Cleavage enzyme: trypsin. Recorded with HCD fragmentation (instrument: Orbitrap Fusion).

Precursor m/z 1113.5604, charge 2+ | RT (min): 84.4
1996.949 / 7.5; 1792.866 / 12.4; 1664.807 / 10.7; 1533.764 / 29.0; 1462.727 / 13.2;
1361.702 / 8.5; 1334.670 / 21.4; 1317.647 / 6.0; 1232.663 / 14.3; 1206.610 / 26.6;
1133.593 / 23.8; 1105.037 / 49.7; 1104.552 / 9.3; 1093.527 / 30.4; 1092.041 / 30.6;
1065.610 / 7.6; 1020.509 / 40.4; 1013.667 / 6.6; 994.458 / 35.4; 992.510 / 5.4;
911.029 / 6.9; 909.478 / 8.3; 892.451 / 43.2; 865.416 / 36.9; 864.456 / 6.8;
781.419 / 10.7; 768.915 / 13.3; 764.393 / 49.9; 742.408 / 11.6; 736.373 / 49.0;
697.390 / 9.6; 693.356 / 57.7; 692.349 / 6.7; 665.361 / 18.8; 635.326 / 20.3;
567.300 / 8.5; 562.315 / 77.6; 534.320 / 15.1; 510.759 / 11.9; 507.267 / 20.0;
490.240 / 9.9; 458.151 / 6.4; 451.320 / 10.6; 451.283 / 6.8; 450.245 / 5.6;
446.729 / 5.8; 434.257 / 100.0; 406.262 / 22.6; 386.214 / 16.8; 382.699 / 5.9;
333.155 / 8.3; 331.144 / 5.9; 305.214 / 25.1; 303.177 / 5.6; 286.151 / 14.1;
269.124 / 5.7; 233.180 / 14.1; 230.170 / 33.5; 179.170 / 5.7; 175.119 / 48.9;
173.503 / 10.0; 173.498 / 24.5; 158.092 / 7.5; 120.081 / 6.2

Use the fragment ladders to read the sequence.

Precursor (2+) at m/z 1113.5604: neutral mass 2225.106 Da.

y ions, from the C-terminus, starting at water plus a proton (19.018):
y1 175.119: +156.101 = R
y2 303.177: +128.058 = Q
y3 450.245: +147.068 = F
y4 507.267: +57.022 = G
y5 635.326: +128.059 = Q
y6 736.373: +101.047 = T
y7 865.416: +129.043 = E
y8 994.458: +129.042 = E
y9 1093.527: +99.069 = V
y10 1206.610: +113.083 = L/I
y11 1334.670: +128.060 = Q
y12 1462.727: +128.057 = Q
y13 1533.764: +71.037 = A
y14 1664.807: +131.043 = M
y15 1792.866: +128.059 = Q
Remainder from the last y ion to MH+: 433.25 = E with the terminal +304.21

b series from the N-terminal end, starting value H+ (1.007):
b1 434.257: +433.250 = E with the terminal +304.21
b2 562.315: +128.058 = Q
b3 693.356: +131.041 = M
b4 764.393: +71.037 = A
b5 892.451: +128.058 = Q
b6 1020.509: +128.058 = Q
b7 1133.593: +113.084 = L/I
b8 1232.663: +99.070 = V
b9 1361.702: +129.039 = E

Peptide: (+304.21)-EQMAQQLVEETQGFQR | calculated mass: 2225.107 Da. The ladders do not distinguish L from I.

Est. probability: 99%
Ion assignments: 120.08 -> immonium F; 158.09 -> y1-NH3; 175.12 -> y1; 286.15 -> y2-NH3; 303.18 -> y2; 305.21 -> whole tag; 331.14 -> internal-QMA; 333.16 -> internal-QGF; 406.26 -> a1; 434.26 -> b1; 450.25 -> y3; 490.24 -> y4-NH3; 507.27 -> y4; 534.32 -> a2; 562.32 -> b2; 635.33 -> y5; 665.36 -> a3; 693.36 -> b3; 736.37 -> y6; 764.39 -> b4; 864.46 -> a5; 865.42 -> y7; 892.45 -> b5; 992.51 -> a6; 994.46 -> y8; 1020.51 -> b6; 1093.53 -> y9; 1104.55 -> precursor-H2O++; 1105.04 -> precursor-NH3++; 1133.59 -> b7; 1206.61 -> y10; 1232.66 -> b8; 1317.65 -> y11-NH3; 1334.67 -> y11; 1361.70 -> b9; 1462.73 -> y12; 1533.76 -> y13; 1664.81 -> y14; 1792.87 -> y15